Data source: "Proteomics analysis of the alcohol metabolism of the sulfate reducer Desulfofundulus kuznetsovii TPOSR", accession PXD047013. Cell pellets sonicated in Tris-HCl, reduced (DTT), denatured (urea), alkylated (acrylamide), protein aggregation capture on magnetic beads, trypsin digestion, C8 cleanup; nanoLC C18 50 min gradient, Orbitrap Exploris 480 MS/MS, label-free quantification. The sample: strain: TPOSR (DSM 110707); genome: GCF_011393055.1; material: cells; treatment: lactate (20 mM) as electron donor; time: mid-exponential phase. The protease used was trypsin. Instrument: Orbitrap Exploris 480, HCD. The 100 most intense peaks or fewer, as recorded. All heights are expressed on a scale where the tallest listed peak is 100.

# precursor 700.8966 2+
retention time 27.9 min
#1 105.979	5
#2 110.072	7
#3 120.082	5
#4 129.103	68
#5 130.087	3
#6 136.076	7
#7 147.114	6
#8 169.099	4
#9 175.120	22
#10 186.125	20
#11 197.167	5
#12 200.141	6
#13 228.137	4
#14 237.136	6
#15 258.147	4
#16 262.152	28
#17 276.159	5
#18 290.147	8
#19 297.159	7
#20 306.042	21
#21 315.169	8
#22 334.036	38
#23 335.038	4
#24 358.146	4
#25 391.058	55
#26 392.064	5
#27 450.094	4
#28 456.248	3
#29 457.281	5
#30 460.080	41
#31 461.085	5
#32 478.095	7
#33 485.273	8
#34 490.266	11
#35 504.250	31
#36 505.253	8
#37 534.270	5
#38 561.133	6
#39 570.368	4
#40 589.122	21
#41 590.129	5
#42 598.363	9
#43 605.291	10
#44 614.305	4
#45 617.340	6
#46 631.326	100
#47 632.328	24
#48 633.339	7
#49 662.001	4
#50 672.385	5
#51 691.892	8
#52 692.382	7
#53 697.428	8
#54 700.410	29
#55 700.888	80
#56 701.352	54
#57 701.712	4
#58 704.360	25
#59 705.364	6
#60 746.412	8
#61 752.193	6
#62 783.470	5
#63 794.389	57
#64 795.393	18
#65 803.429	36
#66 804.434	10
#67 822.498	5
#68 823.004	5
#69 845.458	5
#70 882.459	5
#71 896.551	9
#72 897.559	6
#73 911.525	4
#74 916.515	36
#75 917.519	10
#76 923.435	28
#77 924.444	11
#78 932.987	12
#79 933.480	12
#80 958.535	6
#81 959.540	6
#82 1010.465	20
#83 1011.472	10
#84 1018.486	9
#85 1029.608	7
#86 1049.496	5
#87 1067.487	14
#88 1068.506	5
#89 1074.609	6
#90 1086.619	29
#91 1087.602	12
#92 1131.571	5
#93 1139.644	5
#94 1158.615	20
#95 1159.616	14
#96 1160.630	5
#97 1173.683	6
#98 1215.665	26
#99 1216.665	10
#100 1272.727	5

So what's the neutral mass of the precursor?
The value is 1399.779 Da, the product of (m/z − 1.00728) and 2.

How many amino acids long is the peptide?
13 residues in total.

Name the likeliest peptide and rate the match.
GKEGLLVVDLDSR
Confidence: confident
Runners-up: nothing close

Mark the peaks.
169.099: b2-NH3; 175.120: y1; 186.125: b2; 262.152: y2; 297.159: b3-H2O; 315.169: b3; 457.281: a5; 485.273: b5; 490.266: y4; 570.368: a6; 598.363: b6; 605.291: y5; 672.385: y12 2+; 691.892: precursor-H2O 2+; 692.382: precursor-NH3 2+; 697.428: b7; 704.360: y6; 705.364: y6 M+1; 803.429: y7; 804.434: y7 M+1; 911.525: b9; 916.515: y8; 917.519: y8 M+1; 1029.608: y9; 1086.619: y10; 1139.644: b11; 1215.665: y11; 1216.665: y11 M+1
Probably co-isolated: KIAELEVLPMEK, 2+, precursor 700.40. Ions: 147.114: y1; 276.159: y2; 504.250: y4; 617.340: y5; 783.470: b7; 896.551: b8; 958.535: y8; 1158.615: y10